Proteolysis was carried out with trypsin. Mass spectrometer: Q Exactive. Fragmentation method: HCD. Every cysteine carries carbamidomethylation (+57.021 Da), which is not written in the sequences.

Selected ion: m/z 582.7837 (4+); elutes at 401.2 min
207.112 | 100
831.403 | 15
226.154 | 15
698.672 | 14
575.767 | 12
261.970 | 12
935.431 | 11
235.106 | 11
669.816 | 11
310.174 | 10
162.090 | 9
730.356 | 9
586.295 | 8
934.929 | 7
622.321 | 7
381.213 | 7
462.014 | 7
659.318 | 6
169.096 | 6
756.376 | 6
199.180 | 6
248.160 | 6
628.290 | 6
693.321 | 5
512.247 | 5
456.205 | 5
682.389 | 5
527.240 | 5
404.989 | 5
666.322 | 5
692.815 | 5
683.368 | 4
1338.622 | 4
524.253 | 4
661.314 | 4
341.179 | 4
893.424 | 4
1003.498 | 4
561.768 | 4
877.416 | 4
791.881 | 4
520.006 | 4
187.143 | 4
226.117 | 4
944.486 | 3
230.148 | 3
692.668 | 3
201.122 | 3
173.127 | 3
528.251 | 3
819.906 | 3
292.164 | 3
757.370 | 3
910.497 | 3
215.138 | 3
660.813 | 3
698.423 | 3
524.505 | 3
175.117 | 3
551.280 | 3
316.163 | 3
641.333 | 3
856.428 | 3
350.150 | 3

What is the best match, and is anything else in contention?
SFPKDDATKPCHLTAFMAYK (high)

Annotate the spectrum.
mz,ion
207.112,a2+
831.403,y7+
226.154,int. PK
698.672,y18+++
935.431,y16++ M+1
235.106,b2+
669.816,y11++
310.174,y2+
730.356,y6+
934.929,y16++
381.213,y3+
659.318,y5+
628.290,int. PKDDAT
693.321,b12++ M+1
512.247,y4+
456.205,int. PKDD
527.240,int. PKDDA
666.322,y17+++
692.815,b12++
1338.622,y11+
524.253,y18++++
661.314,y11-H2O++ M+1
341.179,int. PKD
877.416,y15++
187.143,int. LT-CO
944.486,y8+
230.148,int. TK
819.906,y14++
292.164,y2-H2O+
215.138,int. LT
660.813,y11-H2O++
524.505,y18++++ M+1
350.150,int. AFM